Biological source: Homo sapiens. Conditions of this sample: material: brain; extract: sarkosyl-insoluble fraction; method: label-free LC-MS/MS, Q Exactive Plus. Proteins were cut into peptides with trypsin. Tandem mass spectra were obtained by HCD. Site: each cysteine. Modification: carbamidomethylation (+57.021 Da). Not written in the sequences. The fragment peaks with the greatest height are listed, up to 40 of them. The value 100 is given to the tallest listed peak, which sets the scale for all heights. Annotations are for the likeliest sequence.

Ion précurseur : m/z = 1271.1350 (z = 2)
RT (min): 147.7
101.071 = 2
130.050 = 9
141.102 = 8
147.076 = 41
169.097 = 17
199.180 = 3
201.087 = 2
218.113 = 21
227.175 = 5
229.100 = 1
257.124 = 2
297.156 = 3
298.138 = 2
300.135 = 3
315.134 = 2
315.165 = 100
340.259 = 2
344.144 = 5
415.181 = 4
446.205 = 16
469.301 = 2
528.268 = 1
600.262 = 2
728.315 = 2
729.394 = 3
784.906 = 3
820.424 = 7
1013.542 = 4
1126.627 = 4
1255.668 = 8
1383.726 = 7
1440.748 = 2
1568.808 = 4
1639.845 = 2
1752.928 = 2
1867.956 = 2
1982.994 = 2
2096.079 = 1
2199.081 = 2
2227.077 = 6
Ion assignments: 147.076 y1 +Q, 218.113 y2 +A, 315.165 y3 +P, 446.205 y4 +M, 227.175 b2 +LL, 340.259 b3 +I, 469.301 b4 +E, 1013.542 b8, 1126.627 b9 +L, 1255.668 b10 +E, 1383.726 b11 +Q, 1440.748 b12 +G, 1568.808 b13 +Q, 784.906 b13 2+, 1639.845 b14 +A, 820.424 b14 2+, 1752.928 b15 +I, 1867.956 b16 +D, 1982.994 b17 +D, 2096.079 b18 +L, 130.050 y1-NH3, 201.087 y2-NH3, 297.156 y3-H2O, 298.138 y3-NH3, 199.180 a2, 141.102 internal PA-CO, 169.097 internal PA, 229.100 internal MP, 257.124 internal GQA, 300.135 internal MPA, 344.144 internal IDD, 415.181 internal AIDD, 101.071 imm(Q)
Candidate peptides: {"LLIEMEQRLEQGQAIDDLMPAQ": "near certain, 99%"}
Mods: none
Chemical formula: C108H181N29O37S2
Monoisotopic mass: 2540.2615 Da
Error: -2.4 ppm
Species: Homo sapiens
Measured neutral mass: 2540.255 Da
Residues whose order the peaks leave open: M5-R8